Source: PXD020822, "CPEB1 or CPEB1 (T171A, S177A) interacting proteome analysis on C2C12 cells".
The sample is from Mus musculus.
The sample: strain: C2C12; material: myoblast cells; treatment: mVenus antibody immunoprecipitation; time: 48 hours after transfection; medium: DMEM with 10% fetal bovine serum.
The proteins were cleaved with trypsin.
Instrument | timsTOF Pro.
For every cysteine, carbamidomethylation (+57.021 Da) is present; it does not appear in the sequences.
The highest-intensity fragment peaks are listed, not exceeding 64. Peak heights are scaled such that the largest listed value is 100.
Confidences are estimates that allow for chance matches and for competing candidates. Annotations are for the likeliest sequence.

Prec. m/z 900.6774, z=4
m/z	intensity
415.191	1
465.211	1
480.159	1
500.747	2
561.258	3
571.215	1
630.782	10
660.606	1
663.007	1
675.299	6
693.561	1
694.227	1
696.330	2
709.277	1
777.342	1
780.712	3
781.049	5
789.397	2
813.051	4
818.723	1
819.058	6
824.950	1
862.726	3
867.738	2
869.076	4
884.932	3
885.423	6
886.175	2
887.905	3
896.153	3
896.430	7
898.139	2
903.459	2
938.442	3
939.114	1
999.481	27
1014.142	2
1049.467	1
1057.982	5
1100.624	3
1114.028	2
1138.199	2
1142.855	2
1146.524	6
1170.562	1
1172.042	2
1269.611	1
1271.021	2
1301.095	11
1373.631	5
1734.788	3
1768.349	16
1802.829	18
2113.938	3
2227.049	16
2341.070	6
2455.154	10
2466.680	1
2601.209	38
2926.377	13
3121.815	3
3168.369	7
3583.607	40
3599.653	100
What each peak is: 415.19 [y3-NH3+], 561.26 [y4+], 630.78 [y10++], 675.30 [y5+], 780.71 [b20+++], 781.05 [b20+++ iso1], 818.72 [b21+++], 867.74 [b22+++], 885.42 [b8-H2O+], 896.43 [prec-NH3++++], 999.48 [y8+], 1114.03 [b19++], 1146.52 [y9+], 1170.56 [b20++], 1301.10 [b22++], 1373.63 [y11+], 2113.94 [b18+], 2227.05 [b19+], 2455.15 [y20+], 2601.21 [b22+], 3599.65 [prec+]
Candidate peptides:
1. ADAQQNKFNKDQQSAFYEILNM[Oxidation]PNLNEEQR (90%)
Mass error: +1.6 ppm
Matched intensity: 59%
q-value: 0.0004
Source protein: Immunoglobulin G-binding protein A (spa, P38507)
Protein positions: 93-122
Neutral mass: 3598.680 Da
Order not shown by the fragments: A1-K10, D11-E18, P23-L25, E27-R30